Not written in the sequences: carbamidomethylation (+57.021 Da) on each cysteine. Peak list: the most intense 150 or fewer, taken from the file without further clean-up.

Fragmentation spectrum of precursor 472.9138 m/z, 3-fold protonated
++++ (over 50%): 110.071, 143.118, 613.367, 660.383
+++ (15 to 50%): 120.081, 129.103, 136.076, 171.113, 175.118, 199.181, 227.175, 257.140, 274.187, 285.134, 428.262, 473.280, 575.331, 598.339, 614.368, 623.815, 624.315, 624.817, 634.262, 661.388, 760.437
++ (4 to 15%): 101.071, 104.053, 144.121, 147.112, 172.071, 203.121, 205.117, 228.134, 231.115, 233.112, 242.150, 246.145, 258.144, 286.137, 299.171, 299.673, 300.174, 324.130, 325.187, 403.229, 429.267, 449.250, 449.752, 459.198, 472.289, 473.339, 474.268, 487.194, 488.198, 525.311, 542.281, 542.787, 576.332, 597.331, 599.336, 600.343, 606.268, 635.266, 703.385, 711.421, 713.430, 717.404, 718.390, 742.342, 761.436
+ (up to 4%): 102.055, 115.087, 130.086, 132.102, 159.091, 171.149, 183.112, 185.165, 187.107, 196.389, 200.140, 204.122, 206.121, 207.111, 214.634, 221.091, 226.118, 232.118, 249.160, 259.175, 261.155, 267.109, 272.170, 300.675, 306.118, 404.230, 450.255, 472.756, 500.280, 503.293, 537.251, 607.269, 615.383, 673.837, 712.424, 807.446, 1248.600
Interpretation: AVYGEHFPIEVR
How sure: 99%
PTMs: none
Molecular formula: C66H97N17O18
Monoisotopic mass: 1415.7197 Da
Error: -0.1 ppm
Explained intensity: 54%
Bonds covered: 8 of 11
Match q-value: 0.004
Precursor neutral mass: 1415.720 Da
Marked peaks:
143.118 a2
613.367 y5
110.071 H immonium
136.076 Y immonium
623.815 y10^2
285.134 internal HF
257.140 internal HF-28
624.315 y10^2 iso1
760.437 y6
120.081 F immonium
614.368 y5 iso1
274.187 y2
171.113 b2
175.118 y1
624.817 y10^2 iso2
449.250 y7^2
324.130 internal GEH
761.436 y6 iso1
487.194 internal YGEH
449.752 y7^2 iso1
542.281 y9^2
542.787 y9^2 iso1
286.137 internal HF iso1
403.229 y3
144.121 a2 iso1
258.144 internal HF-28 iso1
488.198 internal YGEH iso1
306.118 internal GEH-18
221.091 internal YG
267.109 internal EH
450.255 y7^2 iso2
102.055 E immonium

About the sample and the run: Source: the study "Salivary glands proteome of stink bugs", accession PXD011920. Digestion protease: trypsin. Acquisition instrument: Q Exactive Plus.